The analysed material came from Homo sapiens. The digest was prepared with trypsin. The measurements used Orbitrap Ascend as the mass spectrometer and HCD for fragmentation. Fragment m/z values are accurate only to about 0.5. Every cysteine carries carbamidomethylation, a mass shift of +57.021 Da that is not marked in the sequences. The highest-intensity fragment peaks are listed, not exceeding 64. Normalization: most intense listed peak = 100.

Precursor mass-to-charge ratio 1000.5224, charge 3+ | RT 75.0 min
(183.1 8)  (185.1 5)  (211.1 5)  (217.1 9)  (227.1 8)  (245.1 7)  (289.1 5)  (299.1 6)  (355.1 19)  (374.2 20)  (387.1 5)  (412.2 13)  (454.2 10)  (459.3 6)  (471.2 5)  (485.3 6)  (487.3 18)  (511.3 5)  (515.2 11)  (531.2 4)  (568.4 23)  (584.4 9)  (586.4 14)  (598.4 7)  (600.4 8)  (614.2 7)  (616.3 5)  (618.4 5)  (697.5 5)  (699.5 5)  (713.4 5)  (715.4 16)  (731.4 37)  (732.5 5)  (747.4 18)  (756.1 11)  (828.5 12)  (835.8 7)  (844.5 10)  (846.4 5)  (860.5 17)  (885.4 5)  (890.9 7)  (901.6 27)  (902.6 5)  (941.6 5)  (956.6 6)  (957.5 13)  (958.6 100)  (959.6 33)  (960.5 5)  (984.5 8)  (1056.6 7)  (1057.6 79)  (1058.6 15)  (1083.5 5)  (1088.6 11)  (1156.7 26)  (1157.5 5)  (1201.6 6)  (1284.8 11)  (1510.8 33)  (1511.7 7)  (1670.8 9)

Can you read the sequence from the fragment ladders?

Precursor m/z = 1000.5224, charge = 3+, neutral mass = 2998.545 Da.

Series: y; read from: C-terminus; start: water plus a proton (19.018):
y(n) 185.1: +166.1 = residues left unassigned
y(n) 299.1: +114.0 = N
y(n) 412.2: +113.1 = L/I
y(n) 511.3: +99.1 = V
y(n) 568.4: +57.1 = G
y(n) 731.4: +163.0 = Y
y(n) 844.5: +113.1 = L/I
y(n) 901.6: +57.1 = G
y(n) 958.6: +57.0 = G
y(n) 1057.6: +99.0 = V
y(n) 1156.7: +99.1 = V
y(n) 1284.8: +128.1 = K/Q
y(n) 1510.8: +226.0 = a mass that would fit E + P, or L/I + L/I
y(n) 1670.8: +160.0 = C(+57.02)
End of the y ladder to MH+: 1328.8 = residues left unassigned

Series: b; read from: N-terminus; start: a proton (1.007):
b2 245.1: +244.1 = a mass that would fit D + E, or F + P, or L/I + M, or M(+15.99) + P
b3 374.2: +129.1 = E
b4 471.2: +97.0 = P
b5 584.4: +113.2 = L/I
b6 747.4: +163.0 = Y
b7 860.5: +113.1 = L/I
b9 1088.6: +228.1 = a mass that would fit D + L/I, or E + V, or M + P, or N + N
b10 1201.6: +113.0 = L/I

Between the cleavages of b 1201.6 and y 1670.8, by the precursor mass: 128.2 = K/Q

That gives (244.1 Da)EPLYL(228.1 Da)L(K/Q)C(226.0 Da)(K/Q)VVGGLYGVLN(166.1 Da); these steps do not settle the rest. L stands for leucine or isoleucine, which have the same mass.

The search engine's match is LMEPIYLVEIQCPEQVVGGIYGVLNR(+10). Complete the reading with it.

The gap of 244.1 is LM, calculated 244.125.
The gap of 228.1 is VE, calculated 228.111.
The gap of 226.0 is PE, calculated 226.095.
The gap of 166.1 is R(+10), calculated 166.109.
Peptide mass: 2998.554 Da (calculated).

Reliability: confident
What each peak is:
958.6	y9
1057.6	y10
731.4	y6
1510.8	y14
901.6	y8
1156.7	y11
568.4	y5
374.2	b3
747.4	b6
860.5	b7
1058.6	y10 13C
412.2	y3
1284.8	y12
1088.6	b9
756.1	y14++
844.5	y7
454.2	b4-NH3
584.4	b5
217.1	a2
1670.8	y15
227.1	b2-H2O
1511.7	y14 13C
245.1	b2
835.8	y15++
299.1	y2
1201.6	b10
956.6	y17++
732.5	y6 13C
185.1	y1
713.4	y6-H2O
471.2	b4
1157.5	y11 13C
511.3	y4
902.6	y8 13C